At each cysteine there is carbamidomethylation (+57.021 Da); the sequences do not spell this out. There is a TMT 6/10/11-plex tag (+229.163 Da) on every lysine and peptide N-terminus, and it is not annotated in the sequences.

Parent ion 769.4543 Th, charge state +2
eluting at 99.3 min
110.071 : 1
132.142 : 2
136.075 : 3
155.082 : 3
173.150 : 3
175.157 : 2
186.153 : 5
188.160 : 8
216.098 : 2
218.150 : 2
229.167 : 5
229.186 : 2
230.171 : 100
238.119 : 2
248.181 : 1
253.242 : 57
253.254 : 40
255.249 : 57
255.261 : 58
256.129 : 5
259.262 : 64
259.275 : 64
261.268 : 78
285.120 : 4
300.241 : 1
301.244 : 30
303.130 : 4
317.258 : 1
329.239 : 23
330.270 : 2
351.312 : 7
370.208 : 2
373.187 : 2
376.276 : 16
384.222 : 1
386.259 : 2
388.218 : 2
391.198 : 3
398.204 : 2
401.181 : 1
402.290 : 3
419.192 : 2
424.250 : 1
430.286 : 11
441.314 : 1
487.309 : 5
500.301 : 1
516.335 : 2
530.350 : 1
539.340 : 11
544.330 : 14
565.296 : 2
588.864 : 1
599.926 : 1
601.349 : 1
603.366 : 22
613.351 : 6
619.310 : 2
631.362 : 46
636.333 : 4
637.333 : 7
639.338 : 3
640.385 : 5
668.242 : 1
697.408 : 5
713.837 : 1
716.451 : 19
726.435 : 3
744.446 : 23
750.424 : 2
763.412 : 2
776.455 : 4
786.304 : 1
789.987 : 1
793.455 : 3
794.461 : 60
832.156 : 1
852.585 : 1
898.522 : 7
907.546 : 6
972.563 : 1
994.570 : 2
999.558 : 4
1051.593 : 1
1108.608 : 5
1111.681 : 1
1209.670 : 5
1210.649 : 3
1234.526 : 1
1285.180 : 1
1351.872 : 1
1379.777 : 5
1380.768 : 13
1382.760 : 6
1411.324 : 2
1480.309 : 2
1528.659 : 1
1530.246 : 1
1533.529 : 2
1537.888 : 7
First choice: VTGGSLPGTYK
Posterior probability: 99%
Mods: only the fixed ones | Molecular formula: C64[13C]8H118N14[15N]2O20 | Calculated mass: 1536.8917 Da | Observed mass: 1536.894 Da
Peak labels: immonium Y = 136.075, TGG internal = 216.098, tag ion = 230.171, PGT-H2O internal = 238.119, PGT internal = 256.129, a1 = 301.244, TGGS internal = 303.130, b1 = 329.239, y1 = 376.276, a2 = 402.290, PGTY internal = 419.192, b2 = 430.286, b3 = 487.309, a4 = 516.335, y2 = 539.340, b4 = 544.330, a5 = 603.366, b5-H2O = 613.351, b5 = 631.362, y3 = 640.385, y4 = 697.408, a6 = 716.451, b6-H2O = 726.435, b6 = 744.446, y5-H2O = 776.455, y5 = 794.461, b8 = 898.522, y6 = 907.546, y7 = 994.570, y8 = 1051.593, y10 = 1209.670

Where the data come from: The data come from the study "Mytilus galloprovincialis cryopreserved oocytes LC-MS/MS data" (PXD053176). Sample from Mytilus galloprovincialis. Sample details: material: oocytes; multiplexed conditions: seawater control, DMSO 1.5 M, ethylene glycol 1.5 M, each cryoprotectant with flash freezing or monitored slow freezing; fraction: 6. For digestion, trypsin was used. The instrument in this experiment was LTQ Orbitrap Elite.